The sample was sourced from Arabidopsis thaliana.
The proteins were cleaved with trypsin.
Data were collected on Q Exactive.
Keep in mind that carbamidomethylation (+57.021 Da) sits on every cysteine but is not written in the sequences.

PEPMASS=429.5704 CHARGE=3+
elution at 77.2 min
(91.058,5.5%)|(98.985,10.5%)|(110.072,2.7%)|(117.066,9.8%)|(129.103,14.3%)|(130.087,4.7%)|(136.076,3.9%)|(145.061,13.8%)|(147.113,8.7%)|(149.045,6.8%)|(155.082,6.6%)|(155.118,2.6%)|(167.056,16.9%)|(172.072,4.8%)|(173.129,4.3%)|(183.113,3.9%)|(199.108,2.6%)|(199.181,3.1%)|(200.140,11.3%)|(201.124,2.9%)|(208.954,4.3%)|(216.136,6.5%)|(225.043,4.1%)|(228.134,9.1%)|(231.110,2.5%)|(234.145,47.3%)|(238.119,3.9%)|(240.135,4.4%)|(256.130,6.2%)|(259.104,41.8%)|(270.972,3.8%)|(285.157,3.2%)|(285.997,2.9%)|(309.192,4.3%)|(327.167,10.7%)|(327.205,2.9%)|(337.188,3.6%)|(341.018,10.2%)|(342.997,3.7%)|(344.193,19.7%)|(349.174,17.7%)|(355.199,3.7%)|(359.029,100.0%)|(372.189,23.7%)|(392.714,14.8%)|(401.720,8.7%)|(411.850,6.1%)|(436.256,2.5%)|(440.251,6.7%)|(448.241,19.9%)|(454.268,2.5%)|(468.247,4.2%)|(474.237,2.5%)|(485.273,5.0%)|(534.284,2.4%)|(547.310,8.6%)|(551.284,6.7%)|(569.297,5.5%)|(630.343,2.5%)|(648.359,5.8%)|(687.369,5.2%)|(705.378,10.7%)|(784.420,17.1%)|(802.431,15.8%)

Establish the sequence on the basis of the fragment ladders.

The neutral mass calculated from the precursor m/z 429.5704 and charge 3+ is 1285.689 Da.

y series, read from the C-terminus, beginning at water plus a proton (19.018):
y1 147.113: +128.095 = K
y2 234.145: +87.032 = S
y3 349.174: +115.029 = D
y4 448.241: +99.067 = V
y5 547.310: +99.069 = V
y6 648.359: +101.049 = T
y7 705.378: +57.019 = G
y8 802.431: +97.053 = P
Gap between the last y ion and the whole peptide (MH+): 484.27 = a gap, left open

b series, read from the N-terminus, starting from a proton (1.007):
b2 145.061: +144.054 = maybe G + S; order not shown
b3 259.104: +114.043 = N
b4 372.189: +113.085 = L/I
b5 485.273: +113.084 = L/I

Combined: (144.054 Da)NLLPGTVVDSK. These steps give only the mass of each gap. Any L could be I.

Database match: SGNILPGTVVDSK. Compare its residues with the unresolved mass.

- SG: calculated 144.053, observed 144.054
Peptide mass: 1285.688 Da (calculated).

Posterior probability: 99%
Peak annotations: 234.145: y(2) | 259.104: b(3) | 372.189: b(4) | 448.241: y(4) | 344.193: a(4) | 349.174: y(3) | 784.420: y(8)-H2O | 802.431: y(8) | 392.714: y(8)-H2O++ | 129.103: y(1)-H2O | 145.061: b(2) | 200.140: internal NI-CO | 705.378: y(7) | 117.066: a(2) | 228.134: internal NI | 147.113: y(1) | 401.720: y(8)++ | 547.310: y(5) | 155.082: internal PG | 216.136: y(2)-H2O | 256.130: internal PGT | 648.359: y(6) | 569.297: internal PGTVVD | 687.369: y(7)-H2O | 485.273: b(5) | 172.072: internal GN | 130.087: y(1)-NH3 | 173.129: internal TV-CO | 468.247: b(5)-NH3 | 238.119: internal PGT-H2O | 183.113: internal TV-H2O | 355.199: internal PGTV | 285.157: internal GNI | 201.124: internal TV | 454.268: internal PGTVV | 630.343: y(6)-H2O | 231.110: a(3)